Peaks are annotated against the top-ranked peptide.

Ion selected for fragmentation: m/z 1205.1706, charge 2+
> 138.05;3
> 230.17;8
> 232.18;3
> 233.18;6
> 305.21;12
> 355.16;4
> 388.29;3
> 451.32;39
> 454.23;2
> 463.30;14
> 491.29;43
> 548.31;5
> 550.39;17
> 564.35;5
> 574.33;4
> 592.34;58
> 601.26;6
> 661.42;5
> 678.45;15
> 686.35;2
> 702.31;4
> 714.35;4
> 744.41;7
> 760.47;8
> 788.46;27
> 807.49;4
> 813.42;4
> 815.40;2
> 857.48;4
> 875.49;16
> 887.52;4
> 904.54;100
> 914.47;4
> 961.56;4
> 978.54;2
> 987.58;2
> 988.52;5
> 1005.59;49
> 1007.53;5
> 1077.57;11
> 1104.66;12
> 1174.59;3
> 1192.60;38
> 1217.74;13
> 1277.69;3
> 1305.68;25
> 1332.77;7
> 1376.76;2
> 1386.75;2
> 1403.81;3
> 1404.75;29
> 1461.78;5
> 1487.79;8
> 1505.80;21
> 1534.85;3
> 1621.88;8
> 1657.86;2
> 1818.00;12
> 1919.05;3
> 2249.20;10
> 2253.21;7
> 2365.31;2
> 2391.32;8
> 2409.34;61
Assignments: y1 at 451.32; y2 at 550.39; y3 at 678.45; y4 at 807.49; y5 at 904.54; y6 at 1005.59; y7 at 1104.66; y8 at 1217.74; y9 at 1332.77; y10 at 1403.81; y11 at 1534.85; y12 at 1621.88; y14 at 1818.00; y15 at 1919.05; b1 at 491.29; b2 at 592.34; b4 at 788.46; b5 at 875.49; b7 at 1077.57; b8 at 1192.60; b9 at 1305.68; b10 at 1404.75; b11 at 1505.80; y3-NH3 at 661.42; y5-NH3 at 887.52; y6-H2O at 987.58; b2-H2O at 574.33; b5-H2O at 857.48; b6-H2O at 988.52; b8-H2O at 1174.59; b10-H2O at 1386.75; b11-H2O at 1487.79; a1 at 463.30; a2 at 564.35; a4 at 760.47; a9 at 1277.69; a10 at 1376.76; prec at 2409.34; int PEQ at 355.16; int PEQV at 454.23; int PVSMAD at 601.26; intact tag at 305.21
Call: [TMTpro]-WTPVSMADLVTPEQVK[TMTpro] (very high)
Formula: C97[13C]14H179N21[15N]4O31S | Share of listed intensity explained: 88% | Bonds covered: 14 of 15 | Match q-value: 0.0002 | Source protein: Cyclin-G-associated kinase (Gak, P97874) | Location: 1243-1258 | Organism: Rattus norvegicus

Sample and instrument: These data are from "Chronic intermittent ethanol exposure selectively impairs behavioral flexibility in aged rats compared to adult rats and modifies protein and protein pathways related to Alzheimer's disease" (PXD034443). The material is from Rattus norvegicus. Experimental condition: material: hippocampus; time: aged (70 weeks old at start); tmt mix: ethanol gavage and water gavage rats; fraction: 10. Enzymatic digestion was performed using trypsin. Source instrument: Q Exactive HF.